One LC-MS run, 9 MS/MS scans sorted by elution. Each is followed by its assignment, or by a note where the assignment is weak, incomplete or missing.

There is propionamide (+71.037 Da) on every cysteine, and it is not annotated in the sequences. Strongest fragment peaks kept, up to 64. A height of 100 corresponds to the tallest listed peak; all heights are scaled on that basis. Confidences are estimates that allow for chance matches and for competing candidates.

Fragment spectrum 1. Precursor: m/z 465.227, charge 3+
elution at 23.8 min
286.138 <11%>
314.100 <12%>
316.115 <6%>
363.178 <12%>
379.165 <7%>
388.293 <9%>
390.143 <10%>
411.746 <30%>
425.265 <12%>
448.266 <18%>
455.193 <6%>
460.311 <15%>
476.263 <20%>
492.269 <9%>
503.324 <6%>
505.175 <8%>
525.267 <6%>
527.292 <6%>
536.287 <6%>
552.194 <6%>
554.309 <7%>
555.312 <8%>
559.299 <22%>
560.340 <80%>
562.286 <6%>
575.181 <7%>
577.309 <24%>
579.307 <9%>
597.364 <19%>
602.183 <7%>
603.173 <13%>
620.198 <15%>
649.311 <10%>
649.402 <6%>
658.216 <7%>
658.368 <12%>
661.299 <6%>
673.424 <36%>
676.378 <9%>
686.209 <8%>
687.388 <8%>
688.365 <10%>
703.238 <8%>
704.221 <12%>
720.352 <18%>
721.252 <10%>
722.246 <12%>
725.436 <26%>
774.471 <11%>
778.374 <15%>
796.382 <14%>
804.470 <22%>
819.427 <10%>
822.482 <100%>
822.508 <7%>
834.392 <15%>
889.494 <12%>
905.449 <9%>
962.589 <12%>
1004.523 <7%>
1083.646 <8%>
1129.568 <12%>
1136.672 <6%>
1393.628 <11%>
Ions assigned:
y3 +LKK: 388.293
y4 +D: 503.324
y5 +G: 560.340
y6 +I: 673.424
y7 +T: 774.471
y8 +D: 889.494
y9 +D: 1004.523
b3 +CNT: 390.143
b4 +D: 505.175
b5 +D: 620.198
b6 +T: 721.252
b5-H2O: 602.183
b5-NH3: 603.173
b6-H2O: 703.238
b6-NH3: 704.221
internal-IGD: 286.138
Ranked matches:
1. CNTDDTIGDLKK [0.99]
PTMs: only the fixed ones; Matched intensity: 28%; Protein: Ubiquitin-like protein 5 (UBL5, Q9BZL1); Measured neutral mass: 1392.659 Da; Order not shown by the fragments: C1-T3, L10-K12

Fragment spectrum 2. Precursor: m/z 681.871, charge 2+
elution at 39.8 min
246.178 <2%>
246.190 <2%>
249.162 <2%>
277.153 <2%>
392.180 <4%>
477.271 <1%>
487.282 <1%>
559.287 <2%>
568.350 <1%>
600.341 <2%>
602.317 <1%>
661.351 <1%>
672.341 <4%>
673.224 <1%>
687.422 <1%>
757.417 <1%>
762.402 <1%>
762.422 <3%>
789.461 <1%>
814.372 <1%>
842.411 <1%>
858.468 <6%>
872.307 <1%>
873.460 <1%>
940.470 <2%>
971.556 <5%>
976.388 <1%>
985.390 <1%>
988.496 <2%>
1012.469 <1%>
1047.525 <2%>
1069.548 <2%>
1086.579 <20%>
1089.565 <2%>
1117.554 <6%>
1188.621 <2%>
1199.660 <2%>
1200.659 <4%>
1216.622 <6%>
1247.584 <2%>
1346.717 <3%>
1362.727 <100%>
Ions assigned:
y2 +VK: 246.178
y6: 757.417
y7 +T: 858.468
y8 +I: 971.556
y9 +D: 1086.579
y10 +I: 1199.660
y10++: 600.341
b2 +YI: 277.153
b3 +D: 392.180
b6 +ITR: 762.422
b8 +PE: 988.496
b9 +E: 1117.554
b9++: 559.287
b10 +V: 1216.622
y8-H2O++: 477.271
y9-NH3: 1069.548
a2: 249.162
a10: 1188.621
p: 1362.727
Ranked matches:
1. YIDITRPEEVK [0.99]
PTMs: none; Matched intensity: 82%; Protein: Reticulon-1 (RTN1, Q16799); Measured neutral mass: 1361.727 Da; Order not shown by the fragments: P7-E8

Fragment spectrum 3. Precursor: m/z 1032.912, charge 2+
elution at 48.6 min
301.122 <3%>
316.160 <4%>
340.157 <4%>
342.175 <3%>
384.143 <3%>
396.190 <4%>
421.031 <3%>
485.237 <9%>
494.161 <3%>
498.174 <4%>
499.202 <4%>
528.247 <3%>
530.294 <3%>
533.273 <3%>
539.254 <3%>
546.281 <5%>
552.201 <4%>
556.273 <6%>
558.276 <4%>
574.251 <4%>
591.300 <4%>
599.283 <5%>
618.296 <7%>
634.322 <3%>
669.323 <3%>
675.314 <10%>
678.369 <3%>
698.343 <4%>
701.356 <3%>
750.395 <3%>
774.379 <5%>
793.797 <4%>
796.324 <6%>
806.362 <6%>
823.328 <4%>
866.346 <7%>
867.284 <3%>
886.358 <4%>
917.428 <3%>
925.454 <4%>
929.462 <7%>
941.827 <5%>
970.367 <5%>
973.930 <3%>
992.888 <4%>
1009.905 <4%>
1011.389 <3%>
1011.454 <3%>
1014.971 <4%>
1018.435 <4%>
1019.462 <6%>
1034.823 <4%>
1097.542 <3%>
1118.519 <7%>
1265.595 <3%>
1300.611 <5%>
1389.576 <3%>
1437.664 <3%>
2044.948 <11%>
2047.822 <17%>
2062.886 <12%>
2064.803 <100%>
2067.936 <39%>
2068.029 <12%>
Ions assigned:
y4: 533.273
y5 +T: 634.322
y7 +GD: 806.362
y16++: 866.346
b9: 796.324
b10 +C: 970.367
y2-NH3: 316.160
p: 2064.803
Ranked matches:
1. MTTSGGGGFCDCGDTEAWK [0.90]
PTMs: only the fixed ones; Matched intensity: 30%; Protein: E3 ubiquitin-protein ligase UBR2 (UBR2, Q8IWV8); Measured neutral mass: 2063.809 Da; Order not shown by the fragments: M1-T3, S4-F9, D11-C12, G13-D14, E16-K19

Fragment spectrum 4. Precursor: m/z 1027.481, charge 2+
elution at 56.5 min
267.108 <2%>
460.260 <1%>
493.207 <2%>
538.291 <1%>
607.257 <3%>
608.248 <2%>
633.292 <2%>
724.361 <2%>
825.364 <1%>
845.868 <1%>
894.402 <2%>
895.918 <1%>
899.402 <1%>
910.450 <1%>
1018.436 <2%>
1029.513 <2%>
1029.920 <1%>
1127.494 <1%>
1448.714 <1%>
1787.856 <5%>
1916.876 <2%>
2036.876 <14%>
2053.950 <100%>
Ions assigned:
y13++: 724.361
y16 +PEN: 1787.856
y17 +E: 1916.876
b2 +HE: 267.108
b4 +PE: 493.207
b5 +N: 607.257
b15-NH3++: 845.868
p: 2053.950
Ranked matches:
1. HEPENPPPYEEAMSVSLK [0.60]
Measured neutral mass: 2052.947 Da

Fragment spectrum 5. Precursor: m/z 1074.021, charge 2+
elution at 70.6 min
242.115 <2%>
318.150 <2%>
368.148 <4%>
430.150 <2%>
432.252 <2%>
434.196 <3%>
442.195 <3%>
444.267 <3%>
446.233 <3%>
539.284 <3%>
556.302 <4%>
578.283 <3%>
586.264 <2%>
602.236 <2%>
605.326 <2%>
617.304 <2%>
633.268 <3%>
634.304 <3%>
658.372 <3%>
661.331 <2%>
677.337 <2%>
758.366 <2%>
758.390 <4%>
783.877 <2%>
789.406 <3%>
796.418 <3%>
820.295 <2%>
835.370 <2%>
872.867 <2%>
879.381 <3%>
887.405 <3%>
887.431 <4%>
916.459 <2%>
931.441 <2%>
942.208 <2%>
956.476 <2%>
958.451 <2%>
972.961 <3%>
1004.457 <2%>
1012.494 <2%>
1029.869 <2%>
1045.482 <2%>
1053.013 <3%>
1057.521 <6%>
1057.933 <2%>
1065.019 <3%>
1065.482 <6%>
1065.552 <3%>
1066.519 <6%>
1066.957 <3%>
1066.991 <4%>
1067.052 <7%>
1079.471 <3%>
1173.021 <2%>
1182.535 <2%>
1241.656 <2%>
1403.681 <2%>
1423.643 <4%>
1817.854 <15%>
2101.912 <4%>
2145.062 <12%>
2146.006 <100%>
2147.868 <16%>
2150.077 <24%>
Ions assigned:
y4: 446.233
y7 +QMC: 879.381
y9 +SV: 1065.482
y16: 1817.854
p-H2O++: 1065.019
Ranked matches:
1. SLEPQEIADVSVQMCSPSR [0.60]
Measured neutral mass: 2146.027 Da

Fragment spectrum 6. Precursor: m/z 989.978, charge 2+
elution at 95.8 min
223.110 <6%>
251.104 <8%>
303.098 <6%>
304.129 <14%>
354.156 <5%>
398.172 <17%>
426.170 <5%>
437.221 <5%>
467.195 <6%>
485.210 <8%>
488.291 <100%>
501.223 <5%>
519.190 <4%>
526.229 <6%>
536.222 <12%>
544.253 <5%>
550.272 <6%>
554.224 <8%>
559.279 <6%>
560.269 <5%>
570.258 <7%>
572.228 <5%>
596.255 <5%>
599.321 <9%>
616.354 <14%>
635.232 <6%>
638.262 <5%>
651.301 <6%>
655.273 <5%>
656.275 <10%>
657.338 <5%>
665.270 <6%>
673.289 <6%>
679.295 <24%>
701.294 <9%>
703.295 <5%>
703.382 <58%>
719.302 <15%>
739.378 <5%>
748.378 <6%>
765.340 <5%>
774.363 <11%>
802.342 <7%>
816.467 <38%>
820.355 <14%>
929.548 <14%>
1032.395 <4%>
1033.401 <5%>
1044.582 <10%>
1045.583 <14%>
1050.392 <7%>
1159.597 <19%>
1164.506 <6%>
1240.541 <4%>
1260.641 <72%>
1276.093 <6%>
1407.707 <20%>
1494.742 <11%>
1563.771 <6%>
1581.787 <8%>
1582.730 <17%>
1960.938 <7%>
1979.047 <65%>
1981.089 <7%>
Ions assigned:
y4: 488.291
y5 +Q: 616.354
y6 +S: 703.382
y7 +I: 816.467
y8 +I: 929.548
y9 +D: 1044.582
y10 +D: 1159.597
y11 +T: 1260.641
y12 +F: 1407.707
y13 +S: 1494.742
y14 +S: 1581.787
b2 +SY: 251.104
b3 +F: 398.172
b4 +S: 485.210
b5 +S: 572.228
b6 +F: 719.302
b7 +T: 820.355
b9 +DD: 1050.392
y5-NH3: 599.321
y13-NH3++: 739.378
y14-H2O: 1563.771
b4-H2O: 467.195
b5-H2O: 554.224
b6-H2O: 701.294
b7-H2O: 802.342
b9-H2O: 1032.395
a2: 223.110
b9-H2O isotope: 1033.401
Ranked matches:
1. SYFSSFTDDIISQPMLK [0.99]
PTMs: none; Matched intensity: 61%; Protein: Mitochondrial import receptor subunit TOM70 (TOMM70, O94826); Measured neutral mass: 1977.941 Da; Order not shown by the fragments: S1-Y2, P14-K17

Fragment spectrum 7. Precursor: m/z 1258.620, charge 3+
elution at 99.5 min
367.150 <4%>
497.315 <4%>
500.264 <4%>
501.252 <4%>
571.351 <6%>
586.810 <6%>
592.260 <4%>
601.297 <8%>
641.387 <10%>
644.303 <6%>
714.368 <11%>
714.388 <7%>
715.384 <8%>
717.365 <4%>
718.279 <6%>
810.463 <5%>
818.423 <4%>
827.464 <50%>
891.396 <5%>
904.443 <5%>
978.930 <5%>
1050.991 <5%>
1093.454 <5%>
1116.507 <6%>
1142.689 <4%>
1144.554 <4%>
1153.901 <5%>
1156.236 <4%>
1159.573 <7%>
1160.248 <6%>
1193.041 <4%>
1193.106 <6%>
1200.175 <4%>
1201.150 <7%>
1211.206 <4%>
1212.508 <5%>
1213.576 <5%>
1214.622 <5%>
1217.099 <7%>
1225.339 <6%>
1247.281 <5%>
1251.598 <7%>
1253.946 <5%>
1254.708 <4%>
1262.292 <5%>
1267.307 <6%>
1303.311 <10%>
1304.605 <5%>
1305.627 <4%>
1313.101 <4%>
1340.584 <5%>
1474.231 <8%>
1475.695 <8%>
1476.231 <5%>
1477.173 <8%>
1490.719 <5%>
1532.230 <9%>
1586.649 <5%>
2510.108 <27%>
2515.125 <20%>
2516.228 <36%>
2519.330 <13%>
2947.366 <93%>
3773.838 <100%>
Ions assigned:
y27: 2947.366
b5: 601.297
b7 +LL: 827.464
p: 3773.838
Ranked matches:
1. LWAETLLPEDCLLGEQICETTTSSIASSLSHAGR [0.60]
Measured neutral mass: 3772.838 Da

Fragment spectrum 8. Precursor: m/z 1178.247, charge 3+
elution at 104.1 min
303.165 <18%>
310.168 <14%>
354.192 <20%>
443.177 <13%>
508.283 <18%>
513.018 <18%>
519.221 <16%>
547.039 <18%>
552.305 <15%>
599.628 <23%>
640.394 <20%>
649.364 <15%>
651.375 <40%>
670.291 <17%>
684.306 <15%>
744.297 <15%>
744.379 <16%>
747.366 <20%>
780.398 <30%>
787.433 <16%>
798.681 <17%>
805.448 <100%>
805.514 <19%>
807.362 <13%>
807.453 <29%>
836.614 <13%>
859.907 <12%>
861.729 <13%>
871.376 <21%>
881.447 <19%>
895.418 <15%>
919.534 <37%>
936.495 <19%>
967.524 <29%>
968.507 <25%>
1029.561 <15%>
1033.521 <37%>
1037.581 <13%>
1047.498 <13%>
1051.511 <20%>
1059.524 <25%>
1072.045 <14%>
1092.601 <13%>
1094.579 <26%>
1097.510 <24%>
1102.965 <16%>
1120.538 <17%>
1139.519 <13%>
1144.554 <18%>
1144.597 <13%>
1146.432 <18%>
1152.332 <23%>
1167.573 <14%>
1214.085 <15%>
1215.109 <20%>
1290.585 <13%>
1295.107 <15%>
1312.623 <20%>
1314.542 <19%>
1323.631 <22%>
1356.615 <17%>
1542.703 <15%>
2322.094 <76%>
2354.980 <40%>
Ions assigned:
y4: 552.305
y5 +V: 651.375
y7 +PG: 805.448
b6: 649.364
b7 +M: 780.398
b8 +T: 881.447
y7-H2O: 787.433
y20-H2O++: 1144.554
b10-H2O: 1051.511
b22-H2O: 2322.094
Ranked matches:
1. STFLSLMTSTASEAASYEFTTLTCIPGVIEYK [0.60]
Measured neutral mass: 3531.719 Da

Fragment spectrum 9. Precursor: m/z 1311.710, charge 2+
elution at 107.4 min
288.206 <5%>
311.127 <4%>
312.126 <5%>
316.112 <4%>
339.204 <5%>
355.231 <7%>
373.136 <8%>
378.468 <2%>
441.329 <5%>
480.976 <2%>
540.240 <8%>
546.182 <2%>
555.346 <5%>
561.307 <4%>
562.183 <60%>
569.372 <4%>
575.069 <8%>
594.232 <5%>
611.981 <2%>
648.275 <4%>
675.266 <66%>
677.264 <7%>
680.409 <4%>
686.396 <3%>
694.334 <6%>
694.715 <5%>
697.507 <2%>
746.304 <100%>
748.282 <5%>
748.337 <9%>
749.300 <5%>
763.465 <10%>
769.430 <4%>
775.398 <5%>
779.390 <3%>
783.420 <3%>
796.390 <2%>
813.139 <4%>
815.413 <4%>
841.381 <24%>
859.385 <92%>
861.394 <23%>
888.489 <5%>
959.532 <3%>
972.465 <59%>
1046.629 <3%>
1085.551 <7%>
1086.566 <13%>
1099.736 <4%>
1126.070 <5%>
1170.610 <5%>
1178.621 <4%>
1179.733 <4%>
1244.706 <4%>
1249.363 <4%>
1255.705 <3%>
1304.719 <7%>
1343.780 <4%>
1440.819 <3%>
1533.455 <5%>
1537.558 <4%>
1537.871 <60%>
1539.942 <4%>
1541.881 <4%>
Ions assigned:
y2 +LR: 288.206
y4 +SW: 561.307
y6 +VD: 775.398
y7 +L: 888.489
y8 +A: 959.532
y11 +TLA: 1244.706
y12 +V: 1343.780
y13 +P: 1440.819
y14 +P: 1537.871
y14++: 769.430
b5: 562.183
b6 +L: 675.266
b7 +A: 746.304
b8 +L: 859.385
b9 +L: 972.465
b10 +L: 1085.551
b8-H2O: 841.381
internal-DAE: 316.112
internal-GLAL: 355.231
internal-DAEG: 373.136
Ranked matches:
1. (ac)-M(ox)DAEGLALLLPPVTLAALVDSWLR [0.99]
PTMs: acetylation on the N-terminus and oxidation on M1; Matched intensity: 70%; Protein: Nicotinate-nucleotide pyrophosphorylase [carboxylating] (QPRT, Q15274); Measured neutral mass: 2621.405 Da; Order not shown by the fragments: M1-G5, T14-A16, V19-D20, S21-W22, L23-R24

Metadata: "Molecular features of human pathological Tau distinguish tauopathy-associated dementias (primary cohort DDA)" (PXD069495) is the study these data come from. This one is from Homo sapiens. Recorded for this sample: material: cerebral cortex; clinical group: Alzheimer disease; extract: sarkosyl-insoluble fraction. enzyme=trypsin. Run on timsTOF Pro.